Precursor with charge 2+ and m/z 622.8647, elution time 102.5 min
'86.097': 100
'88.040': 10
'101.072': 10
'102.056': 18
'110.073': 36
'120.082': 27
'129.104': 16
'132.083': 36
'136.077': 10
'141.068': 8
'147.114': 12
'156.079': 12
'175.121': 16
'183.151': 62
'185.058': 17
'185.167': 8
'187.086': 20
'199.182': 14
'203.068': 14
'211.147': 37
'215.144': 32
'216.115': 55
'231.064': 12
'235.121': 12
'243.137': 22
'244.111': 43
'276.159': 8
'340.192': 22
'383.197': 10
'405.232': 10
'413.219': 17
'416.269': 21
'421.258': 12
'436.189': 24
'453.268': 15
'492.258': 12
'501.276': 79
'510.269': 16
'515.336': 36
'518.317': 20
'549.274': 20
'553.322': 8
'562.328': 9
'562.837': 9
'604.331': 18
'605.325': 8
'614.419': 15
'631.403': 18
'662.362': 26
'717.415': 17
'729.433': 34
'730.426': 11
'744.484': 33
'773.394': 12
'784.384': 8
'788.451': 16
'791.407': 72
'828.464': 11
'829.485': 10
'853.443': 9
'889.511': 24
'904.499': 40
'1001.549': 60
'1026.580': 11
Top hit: EILTAIIQGMR
Match confidence: fair, 75%
Measured neutral mass: 1243.715 Da
Identified fragments:
86.097  imm(L/I)
215.144  a2
889.511  y8
243.137  b2
604.331  y5
102.056  a1
717.415  y6
175.121  y1
788.451  y7
101.072  imm(Q)

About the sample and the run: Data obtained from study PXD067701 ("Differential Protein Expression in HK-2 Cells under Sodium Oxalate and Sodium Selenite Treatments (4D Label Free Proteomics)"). The sample material stems from Homo sapiens. Urea lysis, FASP trypsin digestion; nanoLC (EASY nLC 1200, 30 cm C18, 150 min gradient) on Q Exactive HF-X, data-dependent acquisition, HCD top 60. Experimental condition: strain: HK-2; material: cells. Protease for the digest: trypsin. MS/MS fragmentation: HCD.